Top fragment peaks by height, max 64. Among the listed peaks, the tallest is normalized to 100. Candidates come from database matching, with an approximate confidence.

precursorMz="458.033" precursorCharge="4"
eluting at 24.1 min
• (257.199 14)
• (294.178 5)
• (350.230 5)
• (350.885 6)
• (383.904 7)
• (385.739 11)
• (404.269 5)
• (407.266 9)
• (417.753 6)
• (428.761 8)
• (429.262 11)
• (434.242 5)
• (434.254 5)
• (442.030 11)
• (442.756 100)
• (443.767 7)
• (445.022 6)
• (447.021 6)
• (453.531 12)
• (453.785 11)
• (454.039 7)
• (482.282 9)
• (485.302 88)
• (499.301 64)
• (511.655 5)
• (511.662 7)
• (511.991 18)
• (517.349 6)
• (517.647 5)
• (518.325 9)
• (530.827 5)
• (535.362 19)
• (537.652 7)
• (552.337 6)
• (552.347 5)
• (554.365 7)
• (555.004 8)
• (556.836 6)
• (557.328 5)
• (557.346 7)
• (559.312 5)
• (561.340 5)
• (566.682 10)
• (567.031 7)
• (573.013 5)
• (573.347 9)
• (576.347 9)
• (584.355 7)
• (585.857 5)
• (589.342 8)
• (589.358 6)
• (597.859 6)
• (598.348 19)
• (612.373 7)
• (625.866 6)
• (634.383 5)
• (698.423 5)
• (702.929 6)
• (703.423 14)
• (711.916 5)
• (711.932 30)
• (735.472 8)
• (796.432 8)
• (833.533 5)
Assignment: ALRSRVSNLPTVKKFL
Certainty: 0.99
Next best: nothing close
Matched intensity: 52% | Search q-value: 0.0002 | Source protein: Glutathione S-transferase A3 (Gsta3, P30115) | Location: 183-198 | Taxon: Mus musculus | Observed mass: 1828.103 Da | Stretches of unproven order: A1-R5, V6-S7
Peak labels: 257.199: int(KK); 385.739: b7(2+); 404.269: int(KKF); 407.266: y3; 434.242: b8-NH3(2+); 442.756: b8(2+); 453.531: precursor-H2O(4+); 453.785: precursor-NH3(4+); 454.039: precursor-NH3(4+) 13C; 499.301: b9(2+); 517.349: y4-H2O; 517.647: b14(3+); 518.325: y4-NH3; 535.362: y4; 554.365: int(PTVKK); 566.682: b15(3+); 584.355: b5; 589.342: b11-H2O(2+); 598.348: b11(2+); 702.929: b13-H2O(2+); 703.423: b13-NH3(2+); 711.932: b13(2+); 735.472: y6

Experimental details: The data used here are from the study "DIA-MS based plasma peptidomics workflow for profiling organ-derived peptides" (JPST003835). The sample under study is from Mus musculus. Recorded for this sample: material: liver; extract: endogenous peptide extract. Protease: none. Instrument = timsTOF HT.